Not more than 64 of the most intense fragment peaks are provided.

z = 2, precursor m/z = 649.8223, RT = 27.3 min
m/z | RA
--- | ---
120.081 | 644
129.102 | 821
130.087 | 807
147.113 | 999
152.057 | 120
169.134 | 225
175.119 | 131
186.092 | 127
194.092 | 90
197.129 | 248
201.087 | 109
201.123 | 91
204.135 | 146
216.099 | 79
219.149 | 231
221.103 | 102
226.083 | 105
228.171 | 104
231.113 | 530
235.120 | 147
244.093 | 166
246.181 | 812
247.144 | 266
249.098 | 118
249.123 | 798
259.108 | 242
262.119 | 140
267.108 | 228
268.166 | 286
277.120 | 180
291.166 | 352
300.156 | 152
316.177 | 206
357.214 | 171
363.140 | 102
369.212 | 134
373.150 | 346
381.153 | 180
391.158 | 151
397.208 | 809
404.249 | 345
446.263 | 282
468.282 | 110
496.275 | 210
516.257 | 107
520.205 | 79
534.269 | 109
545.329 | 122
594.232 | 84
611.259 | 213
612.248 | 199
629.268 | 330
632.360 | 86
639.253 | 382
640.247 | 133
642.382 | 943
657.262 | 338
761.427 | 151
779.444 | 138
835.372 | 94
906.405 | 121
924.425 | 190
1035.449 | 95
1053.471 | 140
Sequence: EFNEHPVAEVK, 0.99
Modified residues: none
Elemental formula: C58H87N15O19
Calculated mass: 1297.6303 Da
Precursor error: -0.2 ppm
Species: Proteus mirabilis
Annotation: {"y(1)": 147.113, "y(2)": 246.181, "y(4)": 446.263, "y(5)": 545.329, "y(6)": 642.382, "y(7)": 779.444, "b(2)": 277.120, "b(3)": 391.158, "b(4)": 520.205, "b(5)": 657.262, "b(8)": 924.425, "b(9)": 1053.471, "y(1)-H2O": 129.102, "y(1)-NH3": 130.087, "y(2)-H2O": 228.171, "y(3)-H2O": 357.214, "y(7)-H2O": 761.427, "b(2)-H2O": 259.108, "b(3)-H2O": 373.150, "b(5)-H2O": 639.253, "b(5)-NH3": 640.247, "b(7)-H2O": 835.372, "b(8)-H2O": 906.405, "b(9)-H2O": 1035.449, "a(2)": 249.123, "a(5)": 629.268, "internal PV-CO": 169.134, "internal PV": 197.129, "internal AE": 201.087, "internal NE-CO": 216.099, "internal NE-H2O": 226.083, "internal HP": 235.120, "internal NE": 244.093, "internal EH-H2O": 249.098, "internal FN": 262.119, "internal EH": 267.108, "internal PVA": 268.166, "internal VAE": 300.156, "internal NEH-H2O": 363.140, "internal NEH": 381.153, "internal PVAE": 397.208, "internal PVAEV": 496.275, "Imm-F": 120.081}

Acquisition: The study's record names Candida albicans and Proteus mirabilis HI4320. Experimental condition: strain: HI4320; medium: KBM cell culture medium; treatment: none (unconditioned medium); time: 5 h. The digest was prepared with trypsin. What were the spectra measured on? Q Exactive HF.